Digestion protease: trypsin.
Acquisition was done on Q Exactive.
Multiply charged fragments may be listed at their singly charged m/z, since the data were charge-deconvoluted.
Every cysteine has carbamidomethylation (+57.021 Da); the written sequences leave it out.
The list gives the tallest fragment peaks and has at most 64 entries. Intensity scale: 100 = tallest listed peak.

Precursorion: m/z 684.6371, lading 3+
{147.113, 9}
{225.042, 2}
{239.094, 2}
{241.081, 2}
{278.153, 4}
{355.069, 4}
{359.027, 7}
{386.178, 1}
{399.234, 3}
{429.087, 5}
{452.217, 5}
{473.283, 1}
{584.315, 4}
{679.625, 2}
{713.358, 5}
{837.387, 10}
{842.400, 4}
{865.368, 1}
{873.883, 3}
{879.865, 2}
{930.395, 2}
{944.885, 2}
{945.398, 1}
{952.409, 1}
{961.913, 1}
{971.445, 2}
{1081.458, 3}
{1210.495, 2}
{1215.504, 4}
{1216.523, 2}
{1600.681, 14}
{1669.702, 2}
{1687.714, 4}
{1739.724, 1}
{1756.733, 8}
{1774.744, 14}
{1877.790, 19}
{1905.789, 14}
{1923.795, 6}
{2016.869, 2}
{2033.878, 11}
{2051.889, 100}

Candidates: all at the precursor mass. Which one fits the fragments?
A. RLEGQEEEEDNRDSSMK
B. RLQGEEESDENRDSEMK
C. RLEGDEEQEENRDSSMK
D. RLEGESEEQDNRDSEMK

(A)
Per candidate, the matched b and y ions number 17 for A, 8 for B, 10 for C and 5 for D.

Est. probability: 0.99
Explained peaks:
147.113 y1+
278.153 y2+
452.217 y4+
837.387 y7+
952.409 y8+
1081.458 y9+
1210.495 y10+
399.234 b3+
584.315 b5+
713.358 b6+
842.400 b7+
971.445 b8+
1215.504 b10+
1600.681 b13+
1687.714 b14+
1774.744 b15+
1905.789 b16+
1877.790 y16-H2O+
1669.702 b14-H2O+
1756.733 b15-H2O+
944.885 b16-NH3++
2051.889 prec+
386.178 DNR internal